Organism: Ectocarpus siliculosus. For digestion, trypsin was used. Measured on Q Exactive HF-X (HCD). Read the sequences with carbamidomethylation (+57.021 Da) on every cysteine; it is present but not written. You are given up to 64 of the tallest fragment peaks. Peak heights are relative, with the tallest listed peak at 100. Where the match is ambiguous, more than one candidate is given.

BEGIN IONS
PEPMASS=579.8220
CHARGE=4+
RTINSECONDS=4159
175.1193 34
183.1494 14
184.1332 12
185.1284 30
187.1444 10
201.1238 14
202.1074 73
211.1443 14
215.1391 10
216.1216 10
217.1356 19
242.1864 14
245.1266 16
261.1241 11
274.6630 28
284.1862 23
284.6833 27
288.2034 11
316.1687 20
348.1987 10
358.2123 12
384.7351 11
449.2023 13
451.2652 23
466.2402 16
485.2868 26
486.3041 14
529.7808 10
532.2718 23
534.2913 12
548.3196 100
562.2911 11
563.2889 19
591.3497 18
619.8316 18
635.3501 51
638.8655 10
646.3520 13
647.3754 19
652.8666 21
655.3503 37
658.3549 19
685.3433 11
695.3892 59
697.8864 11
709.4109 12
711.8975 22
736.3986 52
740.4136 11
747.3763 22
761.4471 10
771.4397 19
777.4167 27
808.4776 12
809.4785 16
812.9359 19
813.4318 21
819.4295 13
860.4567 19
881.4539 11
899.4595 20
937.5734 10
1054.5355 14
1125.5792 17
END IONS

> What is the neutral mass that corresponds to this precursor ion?
The calculation (m/z − 1.00728) × 4 returns 2315.259 Da.

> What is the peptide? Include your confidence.
* IKEYIGDKPLFIYTSPYLR (near certain, 99%)

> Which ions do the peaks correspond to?
y4 548.3196, y6 736.3986, y5 635.3501, y1 175.1193, y4^2 274.6630, y3 451.2652, b11^2 652.8666, y7 899.4595, b5 647.3754, b2 242.1864, internal KPLF 486.3041, b7 819.4295, internal YIGD 449.2023, b12^2 709.4109, internal PLF 358.2123, b4 534.2913, y7-H2O 881.4539, y2 288.2034, y12-H2O^2 740.4136